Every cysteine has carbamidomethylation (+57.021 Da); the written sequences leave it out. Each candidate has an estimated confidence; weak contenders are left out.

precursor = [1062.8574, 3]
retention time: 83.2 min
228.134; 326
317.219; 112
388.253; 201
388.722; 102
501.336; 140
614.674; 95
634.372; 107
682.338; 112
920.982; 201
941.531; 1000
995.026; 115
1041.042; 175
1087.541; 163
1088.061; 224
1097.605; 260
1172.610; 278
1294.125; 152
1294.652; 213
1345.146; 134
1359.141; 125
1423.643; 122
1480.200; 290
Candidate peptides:
1. NLNEENEGLWFTREELDGVPEDVLAGLK [90%]
Molecular formula: C140H216N36O49; Calculated mass: 3185.5517 Da; Error: -0.4 ppm; Share of listed intensity explained: 67%; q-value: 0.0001; Protein match: Peptidase M3A/M3B catalytic domain-containing protein (ASPBRDRAFT_54188, A0A1L9UL03); Organism: Aspergillus brasiliensis; Residues the ladder does not order: N1-L2, N3-E5, N6-E7, G8-L9, W10-F11, T12-D17, G18-V19, P20-V23, G26-K28
Assignments: 228.134 -> b2; 317.219 -> y3; 388.253 -> y4; 501.336 -> y5; 920.982 -> y17(2+); 941.531 -> y9; 1087.541 -> y19(2+); 1097.605 -> y11; 1172.610 -> y21(2+); 1294.125 -> y23(2+); 1480.200 -> y26(2+)

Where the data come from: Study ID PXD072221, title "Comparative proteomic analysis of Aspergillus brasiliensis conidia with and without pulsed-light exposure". Origin (species): Aspergillus brasiliensis CBS 101740. Sample details: strain: CBS 101740; material: conidia; treatment: untreated control; dose: 0 J/cm2. Digest: trypsin. Spectra were acquired on Q Exactive HF.